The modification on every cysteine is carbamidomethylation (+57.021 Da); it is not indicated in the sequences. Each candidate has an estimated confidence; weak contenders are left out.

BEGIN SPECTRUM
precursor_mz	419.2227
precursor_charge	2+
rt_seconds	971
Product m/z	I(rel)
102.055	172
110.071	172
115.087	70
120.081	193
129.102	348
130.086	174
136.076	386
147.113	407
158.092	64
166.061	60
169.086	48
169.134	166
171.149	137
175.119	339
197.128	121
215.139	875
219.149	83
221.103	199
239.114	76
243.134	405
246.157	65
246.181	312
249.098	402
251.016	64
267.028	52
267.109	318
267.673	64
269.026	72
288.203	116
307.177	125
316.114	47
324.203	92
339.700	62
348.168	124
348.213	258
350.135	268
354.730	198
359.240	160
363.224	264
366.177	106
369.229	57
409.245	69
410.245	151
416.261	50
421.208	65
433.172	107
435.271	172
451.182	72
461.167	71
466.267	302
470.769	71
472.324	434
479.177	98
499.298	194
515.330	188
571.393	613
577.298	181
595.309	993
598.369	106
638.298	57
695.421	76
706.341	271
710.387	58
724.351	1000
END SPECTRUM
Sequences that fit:
1. LEEGYVK - 0.99
Share of listed intensity explained: 48%
Neutral mass: 836.431 Da
Residues the ladder does not order: none
Peak assignments: 724.35 -> y6, 595.31 -> y5, 215.14 -> a2, 147.11 -> y1, 243.13 -> b2, 136.08 -> Imm-Y, 129.10 -> y1-H2O, 246.18 -> y2, 466.27 -> y4, 706.34 -> y6-H2O, 350.14 -> internal EGY, 577.30 -> y5-H2O, 130.09 -> y1-NH3, 102.06 -> Imm-E, 479.18 -> internal EEGY, 409.25 -> y3, 316.11 -> internal EEG
Probably co-isolated: EHVLLAR, charge 2, m/z 419.25; its peaks: 175.12 -> y1, 246.16 -> y2, 267.11 -> b2, 359.24 -> y3, 366.18 -> b3, 472.32 -> y4, 571.39 -> y5

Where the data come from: Digestion enzyme: trypsin. The peptide ions were fragmented by HCD; the mass spectrometer was Orbitrap Exploris 480.